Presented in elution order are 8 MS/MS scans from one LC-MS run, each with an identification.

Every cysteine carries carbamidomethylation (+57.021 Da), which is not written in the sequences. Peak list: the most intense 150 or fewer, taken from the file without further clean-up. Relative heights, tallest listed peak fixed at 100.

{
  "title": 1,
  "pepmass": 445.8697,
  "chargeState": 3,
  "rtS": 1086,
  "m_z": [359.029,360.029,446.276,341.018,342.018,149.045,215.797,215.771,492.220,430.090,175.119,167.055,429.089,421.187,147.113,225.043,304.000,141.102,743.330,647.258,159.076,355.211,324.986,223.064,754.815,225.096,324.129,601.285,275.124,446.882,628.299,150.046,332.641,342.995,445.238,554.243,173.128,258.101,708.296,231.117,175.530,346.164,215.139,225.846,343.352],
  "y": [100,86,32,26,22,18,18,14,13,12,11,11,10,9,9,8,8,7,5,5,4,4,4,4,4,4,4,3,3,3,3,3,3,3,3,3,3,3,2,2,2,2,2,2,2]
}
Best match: IRDENDTAMDR (confidence 90%)
Theoretical neutral mass: 1334.5885 Da
Share of listed intensity explained: 9%
Backbone bonds with an ion: 5 of 10
Taxon: Bos taurus
Ions assigned: 175.119 -> y1, 421.187 -> y3, 492.220 -> y4, 708.296 -> y6, 628.299 -> b5, 743.330 -> b6

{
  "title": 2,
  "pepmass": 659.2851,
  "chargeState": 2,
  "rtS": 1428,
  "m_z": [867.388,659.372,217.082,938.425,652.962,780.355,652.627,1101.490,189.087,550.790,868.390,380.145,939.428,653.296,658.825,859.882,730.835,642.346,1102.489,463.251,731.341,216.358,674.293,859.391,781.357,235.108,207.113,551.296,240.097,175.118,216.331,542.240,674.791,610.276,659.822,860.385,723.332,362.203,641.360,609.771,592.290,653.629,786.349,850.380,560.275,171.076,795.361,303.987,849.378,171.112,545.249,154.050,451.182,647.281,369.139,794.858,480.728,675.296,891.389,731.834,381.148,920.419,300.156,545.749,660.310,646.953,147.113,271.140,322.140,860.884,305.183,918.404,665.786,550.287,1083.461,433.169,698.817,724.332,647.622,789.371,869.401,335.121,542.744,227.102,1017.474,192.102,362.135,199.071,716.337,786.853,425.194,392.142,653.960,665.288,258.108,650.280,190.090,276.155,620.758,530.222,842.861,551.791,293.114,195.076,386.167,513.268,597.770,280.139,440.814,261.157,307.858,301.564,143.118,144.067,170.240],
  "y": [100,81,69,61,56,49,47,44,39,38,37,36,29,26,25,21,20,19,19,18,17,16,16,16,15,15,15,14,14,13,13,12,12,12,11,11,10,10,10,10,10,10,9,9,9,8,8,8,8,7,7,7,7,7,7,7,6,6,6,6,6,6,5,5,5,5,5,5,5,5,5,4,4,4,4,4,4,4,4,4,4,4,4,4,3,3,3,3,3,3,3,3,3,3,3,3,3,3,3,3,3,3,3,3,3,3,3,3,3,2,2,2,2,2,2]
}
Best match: SEYASGMETGGTK (confidence 99%)
Theoretical neutral mass: 1316.5554 Da
Share of listed intensity explained: 46%
Backbone bonds with an ion: 10 of 12
Taxon: Bos taurus
Ions assigned: 147.113 -> y1, 305.183 -> y3, 362.203 -> y4, 463.251 -> y5, 592.290 -> y6, 723.332 -> y7, 780.355 -> y8, 867.388 -> y9, 938.425 -> y10, 1101.490 -> y11, 217.082 -> b2, 380.145 -> b3, 451.182 -> b4, 849.378 -> y9-H2O, 425.194 -> y9-H2O 2+, 920.419 -> y10-H2O, 542.240 -> y11-H2O 2+, 199.071 -> b2-H2O, 362.135 -> b3-H2O, 433.169 -> b4-H2O, 189.087 -> a2, 650.280 -> precursor-H2O 2+, 207.113 -> internal YA-CO, 235.108 -> internal YA, 293.114 -> internal EY, 322.140 -> internal YAS, 190.090 -> a2 M+1, 381.148 -> b3 M+1, 542.744 -> y11-H2O 2+ M+1, 724.332 -> y7 M+1, 781.357 -> y8 M+1, 868.390 -> y9 M+1, 869.401 -> y9 M+2, 939.428 -> y10 M+1, 1102.489 -> y11 M+1

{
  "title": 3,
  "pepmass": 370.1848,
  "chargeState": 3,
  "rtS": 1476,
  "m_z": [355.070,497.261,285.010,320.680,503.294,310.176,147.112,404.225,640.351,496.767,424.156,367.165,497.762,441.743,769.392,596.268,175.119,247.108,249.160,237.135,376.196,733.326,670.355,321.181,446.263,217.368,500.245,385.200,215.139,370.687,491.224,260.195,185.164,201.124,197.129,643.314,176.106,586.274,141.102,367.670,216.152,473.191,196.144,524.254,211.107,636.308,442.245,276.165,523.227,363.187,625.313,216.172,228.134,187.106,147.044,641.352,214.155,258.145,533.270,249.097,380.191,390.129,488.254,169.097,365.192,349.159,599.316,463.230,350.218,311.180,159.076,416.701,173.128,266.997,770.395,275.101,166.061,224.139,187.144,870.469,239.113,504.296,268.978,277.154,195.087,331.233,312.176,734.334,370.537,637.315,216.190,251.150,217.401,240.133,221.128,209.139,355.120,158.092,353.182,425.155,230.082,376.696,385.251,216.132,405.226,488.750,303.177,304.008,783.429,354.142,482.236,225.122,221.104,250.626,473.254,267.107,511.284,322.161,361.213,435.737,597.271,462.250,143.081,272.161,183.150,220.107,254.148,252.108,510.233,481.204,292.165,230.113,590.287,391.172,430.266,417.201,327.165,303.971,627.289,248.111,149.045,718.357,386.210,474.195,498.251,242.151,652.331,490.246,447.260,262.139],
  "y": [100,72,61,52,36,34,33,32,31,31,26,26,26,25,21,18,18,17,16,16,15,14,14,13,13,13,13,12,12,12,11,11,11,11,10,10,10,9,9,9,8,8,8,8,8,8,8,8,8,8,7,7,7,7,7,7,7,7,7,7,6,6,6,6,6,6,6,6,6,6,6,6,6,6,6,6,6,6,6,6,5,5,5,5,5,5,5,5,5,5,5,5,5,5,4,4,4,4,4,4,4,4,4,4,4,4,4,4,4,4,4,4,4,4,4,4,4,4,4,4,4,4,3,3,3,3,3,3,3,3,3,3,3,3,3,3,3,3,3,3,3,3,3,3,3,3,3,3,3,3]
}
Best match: YLVHGNDYK (confidence 90%)
Theoretical neutral mass: 1107.5349 Da
Share of listed intensity explained: 12%
Backbone bonds with an ion: 5 of 8
Taxon: Bos taurus
Ions assigned: 147.112 -> y1, 310.176 -> y2, 596.268 -> y5, 733.326 -> y6, 367.165 -> y6 2+, 416.701 -> y7 2+, 277.154 -> b2, 292.165 -> y2-H2O, 249.160 -> a2, 311.180 -> y2 M+1, 367.670 -> y6 2+ M+1, 417.201 -> y7 2+ M+1, 597.271 -> y5 M+1, 734.334 -> y6 M+1

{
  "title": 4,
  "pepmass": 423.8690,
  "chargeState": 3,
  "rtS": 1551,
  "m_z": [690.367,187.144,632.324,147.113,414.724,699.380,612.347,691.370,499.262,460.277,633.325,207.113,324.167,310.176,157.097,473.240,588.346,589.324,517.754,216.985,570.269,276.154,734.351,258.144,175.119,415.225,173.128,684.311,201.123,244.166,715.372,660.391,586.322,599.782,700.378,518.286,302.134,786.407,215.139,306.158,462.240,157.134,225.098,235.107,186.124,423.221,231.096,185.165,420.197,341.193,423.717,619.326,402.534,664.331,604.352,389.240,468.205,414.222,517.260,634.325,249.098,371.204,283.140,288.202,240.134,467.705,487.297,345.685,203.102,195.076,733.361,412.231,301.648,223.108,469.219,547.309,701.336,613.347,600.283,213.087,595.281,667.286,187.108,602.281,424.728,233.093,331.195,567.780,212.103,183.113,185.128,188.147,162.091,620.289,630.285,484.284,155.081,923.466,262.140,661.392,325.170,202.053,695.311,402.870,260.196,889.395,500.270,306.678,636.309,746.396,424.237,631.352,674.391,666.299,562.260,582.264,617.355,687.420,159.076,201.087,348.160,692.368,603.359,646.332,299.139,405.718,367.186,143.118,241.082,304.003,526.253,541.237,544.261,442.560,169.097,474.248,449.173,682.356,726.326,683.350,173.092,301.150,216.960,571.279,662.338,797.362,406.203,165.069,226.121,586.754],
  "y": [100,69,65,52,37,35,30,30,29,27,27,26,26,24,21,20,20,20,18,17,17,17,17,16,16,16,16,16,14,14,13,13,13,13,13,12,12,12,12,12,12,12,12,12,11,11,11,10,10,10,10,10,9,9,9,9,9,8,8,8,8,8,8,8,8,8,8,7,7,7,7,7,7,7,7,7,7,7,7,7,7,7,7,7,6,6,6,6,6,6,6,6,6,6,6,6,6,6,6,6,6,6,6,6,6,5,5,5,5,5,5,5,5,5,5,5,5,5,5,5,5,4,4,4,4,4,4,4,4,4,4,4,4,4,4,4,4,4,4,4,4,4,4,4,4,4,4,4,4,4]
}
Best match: AM(ox)QHAEIYYK (confidence 90%)
Theoretical neutral mass: 1268.5860 Da
Share of listed intensity explained: 15%
Backbone bonds with an ion: 8 of 9
Ions assigned: 147.113 -> y1, 310.176 -> y2, 473.240 -> y3, 586.322 -> y4, 715.372 -> y5, 786.407 -> y6, 923.466 -> y7, 462.240 -> y7 2+, 599.782 -> y9 2+, 797.362 -> b7, 517.260 -> y8-H2O 2+, 517.754 -> y8-NH3 2+, 567.780 -> y9-CH4SO 2+, 155.081 -> b2-CH4SO, 283.140 -> b3-CH4SO, 420.197 -> b4-CH4SO, 733.361 -> b7-CH4SO, 402.534 -> precursor-CH4SO 3+, 402.870 -> precursor-CH4SO 3+ M+1, 600.283 -> y9 2+ M+1

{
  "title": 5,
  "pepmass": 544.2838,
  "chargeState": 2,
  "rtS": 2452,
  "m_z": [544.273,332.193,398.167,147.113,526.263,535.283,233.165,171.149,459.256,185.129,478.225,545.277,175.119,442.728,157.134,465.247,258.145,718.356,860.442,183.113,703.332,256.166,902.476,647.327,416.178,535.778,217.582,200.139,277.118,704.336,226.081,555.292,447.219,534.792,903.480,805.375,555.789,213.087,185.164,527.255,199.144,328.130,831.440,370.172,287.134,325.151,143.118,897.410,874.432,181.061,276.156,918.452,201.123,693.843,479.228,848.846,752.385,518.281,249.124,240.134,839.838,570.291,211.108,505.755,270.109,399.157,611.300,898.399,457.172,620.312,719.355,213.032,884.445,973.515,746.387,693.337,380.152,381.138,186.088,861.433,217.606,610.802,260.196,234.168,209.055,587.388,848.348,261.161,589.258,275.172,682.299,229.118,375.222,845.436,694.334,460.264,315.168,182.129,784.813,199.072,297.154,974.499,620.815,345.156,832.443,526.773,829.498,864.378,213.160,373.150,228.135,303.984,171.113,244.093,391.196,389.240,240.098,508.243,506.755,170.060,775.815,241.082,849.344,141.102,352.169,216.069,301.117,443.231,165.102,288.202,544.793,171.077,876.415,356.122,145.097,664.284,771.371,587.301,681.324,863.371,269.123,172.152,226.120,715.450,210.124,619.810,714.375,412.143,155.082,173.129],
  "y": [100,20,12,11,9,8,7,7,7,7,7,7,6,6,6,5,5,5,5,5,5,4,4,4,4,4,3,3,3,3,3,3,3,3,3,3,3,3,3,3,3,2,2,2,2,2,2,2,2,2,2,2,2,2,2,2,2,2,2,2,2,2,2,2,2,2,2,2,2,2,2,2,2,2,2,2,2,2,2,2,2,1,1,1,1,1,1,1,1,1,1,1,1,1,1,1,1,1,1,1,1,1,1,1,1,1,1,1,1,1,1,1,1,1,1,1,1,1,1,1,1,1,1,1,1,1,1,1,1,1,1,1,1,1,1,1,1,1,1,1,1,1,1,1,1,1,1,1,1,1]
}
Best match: QVNVEELEK (confidence 99%)
Theoretical neutral mass: 1086.5557 Da
Share of listed intensity explained: 12%
Backbone bonds with an ion: 7 of 8
Taxon: Bos taurus
Ions assigned: 147.113 -> y1, 276.156 -> y2, 389.240 -> y3, 518.281 -> y4, 647.327 -> y5, 746.387 -> y6, 860.442 -> y7, 228.135 -> b2, 570.291 -> b5, 258.145 -> y2-H2O, 210.124 -> b2-H2O, 211.108 -> b2-NH3, 325.151 -> b3-NH3, 681.324 -> b6-H2O, 682.299 -> b6-NH3, 200.139 -> a2, 535.283 -> precursor-H2O 2+, 535.778 -> precursor-NH3 2+

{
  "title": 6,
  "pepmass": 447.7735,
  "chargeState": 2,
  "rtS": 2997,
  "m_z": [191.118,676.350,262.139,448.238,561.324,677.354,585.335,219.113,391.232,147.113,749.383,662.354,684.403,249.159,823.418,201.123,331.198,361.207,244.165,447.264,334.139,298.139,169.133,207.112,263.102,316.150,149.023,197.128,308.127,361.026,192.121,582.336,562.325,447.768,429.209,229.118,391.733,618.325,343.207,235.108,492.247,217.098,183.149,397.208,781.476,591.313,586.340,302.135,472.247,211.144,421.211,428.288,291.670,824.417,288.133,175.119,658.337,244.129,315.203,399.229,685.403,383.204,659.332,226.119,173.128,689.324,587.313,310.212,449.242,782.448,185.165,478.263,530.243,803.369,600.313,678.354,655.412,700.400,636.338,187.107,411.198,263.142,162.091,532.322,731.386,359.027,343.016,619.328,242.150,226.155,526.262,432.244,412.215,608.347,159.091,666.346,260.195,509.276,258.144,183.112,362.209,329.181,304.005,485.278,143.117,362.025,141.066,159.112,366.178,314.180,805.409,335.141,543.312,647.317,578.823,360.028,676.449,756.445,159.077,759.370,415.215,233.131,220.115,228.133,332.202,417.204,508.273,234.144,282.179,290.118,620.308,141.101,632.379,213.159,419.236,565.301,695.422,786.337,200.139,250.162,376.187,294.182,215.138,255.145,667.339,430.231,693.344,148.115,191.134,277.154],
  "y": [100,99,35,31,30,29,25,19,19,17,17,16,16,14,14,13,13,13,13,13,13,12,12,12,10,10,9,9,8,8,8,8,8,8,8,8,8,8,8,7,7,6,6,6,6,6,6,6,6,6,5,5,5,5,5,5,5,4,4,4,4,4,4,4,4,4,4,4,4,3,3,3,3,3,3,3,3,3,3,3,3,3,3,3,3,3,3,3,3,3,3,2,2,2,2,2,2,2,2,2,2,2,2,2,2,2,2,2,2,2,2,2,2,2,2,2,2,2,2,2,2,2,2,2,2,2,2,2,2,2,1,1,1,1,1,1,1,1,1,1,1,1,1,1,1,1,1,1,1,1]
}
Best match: LPVLEPAR (confidence 90%)
Theoretical neutral mass: 893.5335 Da
Share of listed intensity explained: 11%
Backbone bonds with an ion: 6 of 7
Taxon: Bos taurus
Ions assigned: 175.119 -> y1, 343.207 -> y3, 472.247 -> y4, 585.335 -> y5, 684.403 -> y6, 391.232 -> y7 2+, 211.144 -> b2, 310.212 -> b3, 183.149 -> a2, 391.733 -> y7 2+ M+1, 586.340 -> y5 M+1, 685.403 -> y6 M+1
Likely co-fragmented peptide: KGQDPYNILAPK (3+, m/z 448.58): 147.113 -> y1, 244.165 -> y2, 314.180 -> b3, 315.203 -> y3, 428.288 -> y4, 429.209 -> b4, 526.262 -> b5, 655.412 -> y6, 689.324 -> b6, 803.369 -> b7

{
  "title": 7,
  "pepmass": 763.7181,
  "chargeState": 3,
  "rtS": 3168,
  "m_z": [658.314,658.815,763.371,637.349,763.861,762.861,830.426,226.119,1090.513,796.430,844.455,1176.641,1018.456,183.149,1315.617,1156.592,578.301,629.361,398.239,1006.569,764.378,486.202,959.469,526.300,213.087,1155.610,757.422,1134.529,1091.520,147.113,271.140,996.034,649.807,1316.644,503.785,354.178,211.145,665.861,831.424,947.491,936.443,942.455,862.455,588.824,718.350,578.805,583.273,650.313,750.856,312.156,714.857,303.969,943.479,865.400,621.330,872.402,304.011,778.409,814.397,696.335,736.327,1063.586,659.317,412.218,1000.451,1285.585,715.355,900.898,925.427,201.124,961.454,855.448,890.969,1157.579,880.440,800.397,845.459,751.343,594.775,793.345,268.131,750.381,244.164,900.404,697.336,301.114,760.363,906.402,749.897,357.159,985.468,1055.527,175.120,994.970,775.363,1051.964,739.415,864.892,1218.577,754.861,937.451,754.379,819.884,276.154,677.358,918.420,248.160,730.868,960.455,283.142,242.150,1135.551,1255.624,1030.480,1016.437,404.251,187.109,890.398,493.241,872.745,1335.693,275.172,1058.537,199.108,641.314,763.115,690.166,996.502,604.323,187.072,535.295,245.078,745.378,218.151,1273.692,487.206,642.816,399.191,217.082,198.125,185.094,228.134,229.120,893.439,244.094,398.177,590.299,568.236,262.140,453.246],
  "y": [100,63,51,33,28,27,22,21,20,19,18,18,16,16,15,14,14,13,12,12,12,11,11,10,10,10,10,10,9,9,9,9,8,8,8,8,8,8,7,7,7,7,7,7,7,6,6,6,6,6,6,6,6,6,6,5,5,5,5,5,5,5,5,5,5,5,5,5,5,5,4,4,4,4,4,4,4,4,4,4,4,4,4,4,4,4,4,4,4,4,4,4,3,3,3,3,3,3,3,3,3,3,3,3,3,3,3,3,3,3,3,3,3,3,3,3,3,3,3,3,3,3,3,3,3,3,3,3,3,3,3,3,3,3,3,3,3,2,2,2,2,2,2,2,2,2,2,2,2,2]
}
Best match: GPQAPAVEGEPTPDVSGAPVASAGK (confidence 90%)
Theoretical neutral mass: 2288.1285 Da
Share of listed intensity explained: 14%
Backbone bonds with an ion: 12 of 24
Taxon: Bos taurus
Ions assigned: 147.113 -> y1, 275.172 -> y3, 629.361 -> y7, 757.422 -> y9, 844.455 -> y10, 1058.537 -> y12, 1155.610 -> y13, 578.301 -> y13 2+, 677.358 -> y15 2+, 283.142 -> b3, 354.178 -> b4, 621.330 -> b7, 750.381 -> b8, 936.443 -> b10, 1134.529 -> b12, 187.109 -> y2-NH3, 739.415 -> y9-H2O, 1335.693 -> y15-H2O, 959.469 -> y21-H2O 2+, 918.420 -> b10-H2O, 578.805 -> y13 2+ M+1, 845.459 -> y10 M+1, 937.451 -> b10 M+1

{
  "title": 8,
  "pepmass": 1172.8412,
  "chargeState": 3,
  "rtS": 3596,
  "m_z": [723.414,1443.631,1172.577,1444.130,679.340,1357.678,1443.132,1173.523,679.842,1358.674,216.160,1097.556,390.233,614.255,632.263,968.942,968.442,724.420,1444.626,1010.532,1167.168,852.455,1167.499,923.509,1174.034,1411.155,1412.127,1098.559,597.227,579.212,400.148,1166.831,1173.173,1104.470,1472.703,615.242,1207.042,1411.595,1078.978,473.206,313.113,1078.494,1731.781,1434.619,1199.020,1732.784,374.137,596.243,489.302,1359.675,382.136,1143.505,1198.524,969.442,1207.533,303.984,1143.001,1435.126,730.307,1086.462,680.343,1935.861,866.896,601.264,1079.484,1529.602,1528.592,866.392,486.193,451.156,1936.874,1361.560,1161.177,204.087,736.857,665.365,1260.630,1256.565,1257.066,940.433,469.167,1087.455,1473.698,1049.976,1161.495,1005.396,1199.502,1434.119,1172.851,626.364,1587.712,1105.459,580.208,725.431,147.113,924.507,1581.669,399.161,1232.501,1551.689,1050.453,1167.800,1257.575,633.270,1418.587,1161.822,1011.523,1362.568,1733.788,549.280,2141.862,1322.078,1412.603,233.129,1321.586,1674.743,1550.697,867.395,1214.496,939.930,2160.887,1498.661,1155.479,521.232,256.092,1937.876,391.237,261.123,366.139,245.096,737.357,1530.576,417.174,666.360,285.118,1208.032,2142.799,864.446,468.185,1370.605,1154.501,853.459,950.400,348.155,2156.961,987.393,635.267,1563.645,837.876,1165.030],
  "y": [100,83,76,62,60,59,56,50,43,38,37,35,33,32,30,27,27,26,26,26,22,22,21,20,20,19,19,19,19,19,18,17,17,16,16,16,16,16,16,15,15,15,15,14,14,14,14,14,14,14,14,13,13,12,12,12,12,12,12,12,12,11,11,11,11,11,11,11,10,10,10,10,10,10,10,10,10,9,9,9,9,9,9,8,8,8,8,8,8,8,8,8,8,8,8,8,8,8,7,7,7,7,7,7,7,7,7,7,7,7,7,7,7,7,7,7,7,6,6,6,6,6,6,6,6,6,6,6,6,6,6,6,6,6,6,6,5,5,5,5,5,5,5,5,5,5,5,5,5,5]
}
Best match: QGSGSSQPM(ox)EVQEGYGFGSDDPYSSAEPHVSGVK (confidence 99%)
Theoretical neutral mass: 3515.5059 Da
Share of listed intensity explained: 73%
Backbone bonds with an ion: 24 of 33
Taxon: Bos taurus
Ions assigned: 147.113 -> y1, 390.233 -> y4, 489.302 -> y5, 626.364 -> y6, 723.414 -> y7, 852.455 -> y8, 923.509 -> y9, 1010.532 -> y10, 1097.556 -> y11, 549.280 -> y11 2+, 1260.630 -> y12, 1357.678 -> y13, 679.340 -> y13 2+, 1472.703 -> y14, 736.857 -> y14 2+, 1587.712 -> y15, 1674.743 -> y16, 837.876 -> y16 2+, 1731.781 -> y17, 866.392 -> y17 2+, 939.930 -> y18 2+, 1935.861 -> y19, 968.442 -> y19 2+, 1049.976 -> y20 2+, 1078.494 -> y21 2+, 1143.001 -> y22 2+, 1207.042 -> y23 2+, 1256.565 -> y24 2+, 1443.132 -> y27 2+, 1550.697 -> y29 2+, 417.174 -> b5, 632.263 -> b7, 1005.396 -> b10, 1104.470 -> b11, 1232.501 -> b12, 1361.560 -> b13, 1418.587 -> b14, 1581.669 -> b15, 1198.524 -> y23-NH3 2+, 1434.119 -> y27-H2O 2+, 1498.661 -> y28-NH3 2+, 256.092 -> b3-NH3, 313.113 -> b4-NH3, 399.161 -> b5-H2O, 400.148 -> b5-NH3, 486.193 -> b6-H2O, 614.255 -> b7-H2O, 615.242 -> b7-NH3, 987.393 -> b10-H2O, 1086.462 -> b11-H2O, 1214.496 -> b12-H2O, 1563.645 -> b15-H2O, 2141.862 -> b21-H2O, 2142.799 -> b21-NH3, 1166.831 -> precursor-H2O 3+, 1172.851 -> precursor 3+, 233.129 -> internal PY-CO, 245.096 -> internal PM(ox), 261.123 -> internal PY, 348.155 -> internal PYS, 374.137 -> internal PM(ox)E, 473.206 -> internal PM(ox)EV, 601.264 -> internal PM(ox)EVQ, 635.267 -> internal PYSSAE, 730.307 -> internal PM(ox)EVQE, 391.237 -> y4 M+1, 633.270 -> b7 M+1, 679.842 -> y13 2+ M+1, 680.343 -> y13 2+ M+2, 724.420 -> y7 M+1, 737.357 -> y14 2+ M+1, 853.459 -> y8 M+1, 866.896 -> y17 2+ M+1, 867.395 -> y17 2+ M+2, 924.507 -> y9 M+1, 940.433 -> y18 2+ M+1, 968.942 -> y19 2+ M+1, 969.442 -> y19 2+ M+2, 1098.559 -> y11 M+1, 1143.505 -> y22 2+ M+1, 1167.168 -> precursor-H2O 3+ M+1, 1167.499 -> precursor-H2O 3+ M+2, 1199.020 -> y23-NH3 2+ M+1, 1207.533 -> y23 2+ M+1, 1208.032 -> y23 2+ M+2, 1257.066 -> y24 2+ M+1, 1257.575 -> y24 2+ M+2, 1358.674 -> y13 M+1, 1359.675 -> y13 M+2, 1362.568 -> b13 M+1, 1434.619 -> y27-H2O 2+ M+1, 1435.126 -> y27-H2O 2+ M+2, 1443.631 -> y27 2+ M+1, 1444.130 -> y27 2+ M+2, 1444.626 -> y27 2+ M+3, 1473.698 -> y14 M+1, 1732.784 -> y17 M+1, 1733.788 -> y17 M+2, 1936.874 -> y19 M+1, 1937.876 -> y19 M+2

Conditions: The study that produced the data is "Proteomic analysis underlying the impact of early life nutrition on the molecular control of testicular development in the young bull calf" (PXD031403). organism=Bos taurus. Experimental condition: material: testes parenchyma. The digestion used trypsin. The fragmentation method was HCD, and the measurements were made on Q Exactive.